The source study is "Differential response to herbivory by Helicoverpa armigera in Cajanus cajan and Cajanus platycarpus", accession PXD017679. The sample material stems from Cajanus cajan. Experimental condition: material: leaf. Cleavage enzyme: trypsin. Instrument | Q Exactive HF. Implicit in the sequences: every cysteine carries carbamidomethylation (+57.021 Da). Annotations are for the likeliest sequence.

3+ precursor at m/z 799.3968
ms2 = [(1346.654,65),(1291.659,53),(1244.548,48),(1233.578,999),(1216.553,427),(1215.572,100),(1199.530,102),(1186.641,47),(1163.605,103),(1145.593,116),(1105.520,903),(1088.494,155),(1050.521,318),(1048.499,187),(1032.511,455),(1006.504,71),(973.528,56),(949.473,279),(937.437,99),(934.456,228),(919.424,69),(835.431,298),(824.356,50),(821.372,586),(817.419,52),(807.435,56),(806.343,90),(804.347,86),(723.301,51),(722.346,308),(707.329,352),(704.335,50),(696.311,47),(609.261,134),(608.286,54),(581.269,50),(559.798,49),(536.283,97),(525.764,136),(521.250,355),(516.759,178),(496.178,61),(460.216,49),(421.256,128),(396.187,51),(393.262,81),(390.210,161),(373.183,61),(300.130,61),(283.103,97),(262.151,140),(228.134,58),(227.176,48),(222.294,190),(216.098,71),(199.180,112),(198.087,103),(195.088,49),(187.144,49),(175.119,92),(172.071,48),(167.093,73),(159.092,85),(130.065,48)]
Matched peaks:
m/z 159.09: immonium W
m/z 167.09: int(GH-CO)
m/z 172.07: int(GN)
m/z 175.12: y1
m/z 195.09: int(GH)
m/z 198.09: int(NT-H2O)
m/z 199.18: a2
m/z 216.10: int(NT)
m/z 227.18: b2
m/z 228.13: int(IN)
m/z 262.15: y2
m/z 300.13: int(QGN)
m/z 373.18: y3-NH3
m/z 390.21: y3
m/z 393.26: a4
m/z 421.26: b4
m/z 516.76: b10-H2O++
m/z 521.25: y4
m/z 525.76: b10++
m/z 536.28: b5
m/z 608.29: y10-H2O++
m/z 704.34: b7-H2O
m/z 707.33: y5
m/z 722.35: b7
m/z 804.35: y6-NH3
m/z 807.44: a8
m/z 817.42: b8-H2O
m/z 821.37: y6
m/z 835.43: b8
m/z 934.46: y7
m/z 949.47: b9
m/z 1032.51: b10-H2O
m/z 1048.50: y8
m/z 1050.52: b10
m/z 1088.49: y9-NH3
m/z 1105.52: y9
m/z 1145.59: b11-H2O
m/z 1163.61: b11
m/z 1215.57: y10-H2O
m/z 1216.55: y10-NH3
m/z 1233.58: y10
m/z 1291.66: b12
m/z 1346.65: y11
Potential peptides:
1. LLGHN[Deamidated]GEINTIQGNLNWMQSR 98%
Modifications: deamidation on N5
Formula: C102H162N32O33S
Precursor mass error: -0.7 ppm
Explained intensity: 85%
Bonds covered: 17 of 20
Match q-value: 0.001
Species: Cajanus cajan
Neutral mass: 2395.169 Da
Order not shown by the fragments: G3-H4, G6-E7